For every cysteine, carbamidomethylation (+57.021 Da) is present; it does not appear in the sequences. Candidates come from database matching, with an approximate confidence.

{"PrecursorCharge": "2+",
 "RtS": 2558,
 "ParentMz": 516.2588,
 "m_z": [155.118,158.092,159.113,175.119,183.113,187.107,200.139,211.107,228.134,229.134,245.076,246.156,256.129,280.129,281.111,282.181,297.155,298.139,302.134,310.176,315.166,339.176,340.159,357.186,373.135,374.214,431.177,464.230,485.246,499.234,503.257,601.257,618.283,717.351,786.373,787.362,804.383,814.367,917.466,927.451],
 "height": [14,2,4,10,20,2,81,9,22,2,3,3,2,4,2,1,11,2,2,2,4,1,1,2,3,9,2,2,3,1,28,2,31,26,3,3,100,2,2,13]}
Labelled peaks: 175.119 is y1 +R, 246.156 is y2 +A, 374.214 is y3 +Q, 503.257 is y4 +E, 618.283 is y5 +D, 717.351 is y6 +V, 804.383 is y7 +S, 917.466 is y8 +L, 228.134 is b2 +NL, 315.166 is b3 +S, 158.092 is y1-NH3, 357.186 is y3-NH3, 485.246 is y4-H2O, 601.257 is y5-NH3, 787.362 is y7-NH3, 211.107 is b2-NH3, 297.155 is b3-H2O, 298.139 is b3-NH3, 200.139 is a2, 159.113 is internal SV-CO, 187.107 is internal SV, 245.076 is internal DE, 302.134 is internal SVD, 373.135 is internal DEQ, 431.177 is internal SVDE
Potential peptides:
1. NLSVDEQAR (prob. 0.99)
PTMs: none; Calculated monoisotopic mass: 1030.5043 Da; Matched intensity: 84%; Cleavages seen: 8 of 8; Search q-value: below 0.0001; Organism: Ruegeria pomeroyi; Measured neutral mass: 1030.503 Da; Order taken from the database: none

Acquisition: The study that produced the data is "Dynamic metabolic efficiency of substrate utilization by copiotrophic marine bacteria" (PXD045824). Species listed for the study: Alteromonas macleodii and Ruegeria pomeroyi DSS-3. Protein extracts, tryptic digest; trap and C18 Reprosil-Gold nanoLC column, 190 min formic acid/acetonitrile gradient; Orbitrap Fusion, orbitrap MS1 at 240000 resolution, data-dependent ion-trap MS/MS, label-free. The sample: strain: DSS-3; material: cells; medium: acetate. Proteolysis: trypsin. Instrument | Orbitrap Fusion.